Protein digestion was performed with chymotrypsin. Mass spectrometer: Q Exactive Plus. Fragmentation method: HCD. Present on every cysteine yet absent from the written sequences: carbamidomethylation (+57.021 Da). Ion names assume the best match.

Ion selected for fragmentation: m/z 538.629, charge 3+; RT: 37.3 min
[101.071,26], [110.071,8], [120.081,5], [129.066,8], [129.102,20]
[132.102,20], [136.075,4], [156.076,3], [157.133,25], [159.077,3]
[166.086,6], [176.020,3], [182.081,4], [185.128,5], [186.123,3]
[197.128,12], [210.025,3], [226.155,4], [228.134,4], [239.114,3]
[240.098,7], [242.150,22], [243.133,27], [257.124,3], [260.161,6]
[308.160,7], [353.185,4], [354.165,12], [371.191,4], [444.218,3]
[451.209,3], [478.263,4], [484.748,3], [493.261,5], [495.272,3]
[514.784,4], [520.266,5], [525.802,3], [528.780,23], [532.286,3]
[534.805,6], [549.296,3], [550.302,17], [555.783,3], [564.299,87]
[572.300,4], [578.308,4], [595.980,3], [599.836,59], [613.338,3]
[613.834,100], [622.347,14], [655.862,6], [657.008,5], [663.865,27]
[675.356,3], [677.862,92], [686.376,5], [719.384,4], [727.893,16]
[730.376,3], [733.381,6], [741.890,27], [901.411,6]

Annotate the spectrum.
613.834 → b12^2
677.862 → b13^2
564.299 → b11^2
741.890 → b14^2
243.133 → y2-17
101.071 → immonium Q
528.780 → b10^2
242.150 → y2-18
132.102 → y1
260.161 → y2
733.381 → b14-17^2
493.261 → b9^2
520.266 → b10-17^2
228.134 → internal VQ
371.191 → y3-17
444.218 → b4
555.783 → b11-17^2
257.124 → internal QQ
484.748 → b9-17^2

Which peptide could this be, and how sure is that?
TARDVTRGQAAVQQL
Match probability: 0.99

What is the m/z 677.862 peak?
The ion b13^2 gives the peak at m/z 677.862; it corresponds to the first 13 residues (TARDVTRGQAAVQ), charge 2+.

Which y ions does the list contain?
y1 and y2.

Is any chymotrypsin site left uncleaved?
Count: 0.